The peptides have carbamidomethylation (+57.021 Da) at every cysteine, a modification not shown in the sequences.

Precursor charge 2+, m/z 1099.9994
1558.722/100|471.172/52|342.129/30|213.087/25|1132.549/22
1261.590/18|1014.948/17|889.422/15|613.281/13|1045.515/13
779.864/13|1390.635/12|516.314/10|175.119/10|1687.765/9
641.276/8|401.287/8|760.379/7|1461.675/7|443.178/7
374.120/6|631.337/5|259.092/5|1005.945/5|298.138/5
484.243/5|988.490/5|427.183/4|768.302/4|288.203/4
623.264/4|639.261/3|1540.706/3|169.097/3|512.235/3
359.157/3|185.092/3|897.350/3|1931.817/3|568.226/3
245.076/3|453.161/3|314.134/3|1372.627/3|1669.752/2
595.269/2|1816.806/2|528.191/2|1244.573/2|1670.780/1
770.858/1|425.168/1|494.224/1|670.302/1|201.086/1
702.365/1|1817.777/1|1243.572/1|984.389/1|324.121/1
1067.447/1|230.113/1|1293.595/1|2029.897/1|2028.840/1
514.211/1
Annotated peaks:
175.119 y1 +R
288.203 y2 +I
401.287 y3 +I
516.314 y4 +D
631.337 y5 +D
760.379 y6 +E
889.422 y7 +E
988.490 y8 +V
1045.515 y9 +G
1132.549 y10 +S
1261.590 y11 +E
1390.635 y12 +E
1461.675 y13 +A
1558.722 y14 +P
779.864 y14^2+
1687.765 y15 +E
1816.806 y16 +E
1931.817 y17 +D
1014.948 y18^2+ +P
512.235 b5
641.276 b6 +E
1067.447 b10
1243.572 y11-H2O
1244.573 y11-NH3
1372.627 y12-H2O
1540.706 y14-H2O
770.858 y14-H2O^2+
1669.752 y15-H2O
1005.945 y18-H2O^2+
494.224 b5-H2O
623.264 b6-H2O
484.243 a5
613.281 a6
169.097 int PA
185.092 int PD-CO
201.086 int AE
213.087 int PD
245.076 int DE
259.092 int EE
298.138 int EPA
324.121 int PDE-H2O
342.129 int PDE
374.120 int DEE
427.183 int EEPA
471.172 int PDEE
514.211 int PAEES
568.226 int PDEEP
639.261 int PDEEPA
Peptide call: GLPDEEPAEESGVEEDDIIR
Chance of being right: 99%
Precursor error: -0.9 ppm
Explained intensity: 93%
Bond coverage: 18 of 19
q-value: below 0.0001
Measured neutral mass: 2197.984 Da
Order not fixed by the main ion series: G1-L2

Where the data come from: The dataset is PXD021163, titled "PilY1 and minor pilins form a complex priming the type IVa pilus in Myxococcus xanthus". This sample is of Myxococcus xanthus DK 1622 origin. Proteins were proteolysed with trypsin. The spectra were recorded on Q Exactive.